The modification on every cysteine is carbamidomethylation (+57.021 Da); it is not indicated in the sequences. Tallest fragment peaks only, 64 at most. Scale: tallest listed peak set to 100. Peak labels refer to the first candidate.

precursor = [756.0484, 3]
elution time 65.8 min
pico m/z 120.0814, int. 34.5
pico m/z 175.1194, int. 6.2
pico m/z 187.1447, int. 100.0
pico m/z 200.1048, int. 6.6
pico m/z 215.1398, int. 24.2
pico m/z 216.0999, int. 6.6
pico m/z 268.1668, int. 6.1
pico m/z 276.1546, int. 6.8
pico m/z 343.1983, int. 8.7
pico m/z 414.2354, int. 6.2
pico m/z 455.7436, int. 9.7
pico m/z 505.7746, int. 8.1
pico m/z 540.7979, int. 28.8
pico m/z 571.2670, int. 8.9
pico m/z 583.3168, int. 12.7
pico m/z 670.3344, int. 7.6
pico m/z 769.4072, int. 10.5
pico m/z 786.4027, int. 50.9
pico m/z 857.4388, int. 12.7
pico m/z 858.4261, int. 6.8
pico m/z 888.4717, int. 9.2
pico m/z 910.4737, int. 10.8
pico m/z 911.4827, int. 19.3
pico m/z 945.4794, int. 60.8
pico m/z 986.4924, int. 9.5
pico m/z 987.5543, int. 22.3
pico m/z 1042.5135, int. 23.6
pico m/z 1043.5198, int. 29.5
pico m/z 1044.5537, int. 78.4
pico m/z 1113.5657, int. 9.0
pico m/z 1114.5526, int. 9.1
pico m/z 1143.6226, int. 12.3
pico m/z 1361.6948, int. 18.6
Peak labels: 276.1546 [y2 +EK], 583.3168 [y5 +HAV], 888.4717 [y8 +SFA], 945.4794 [y9 +G], 1044.5537 [y10 +V], 1143.6226 [y11 +V], 1361.6948 [y13 +SM], 215.1398 [b2 +TL], 343.1983 [b3 +Q], 414.2354 [b4 +A], 187.1447 [a2], 200.1048 [int QA], 216.0999 [int TN], 120.0814 [imm. F]
Likeliest peptide: TLQAFTNESMVVGSFAHAVEK
How sure: high
Mods: none | Molecular formula: C100H156N26O32S | Monoisotopic mass: 2265.1100 Da | Precursor mass error: +5.9 ppm | Explained intensity: 57% | Cleavages seen: 10 of 20 | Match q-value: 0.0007 | Protein's organism: Brucella abortus | Neutral mass: 2265.123 Da

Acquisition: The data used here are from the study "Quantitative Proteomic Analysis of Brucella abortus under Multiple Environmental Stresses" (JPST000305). Species of origin: Brucella abortus. Recorded for this sample: strain: 104-M; material: cells. Proteolysis was carried out with trypsin. Spectrometer: Q Exactive.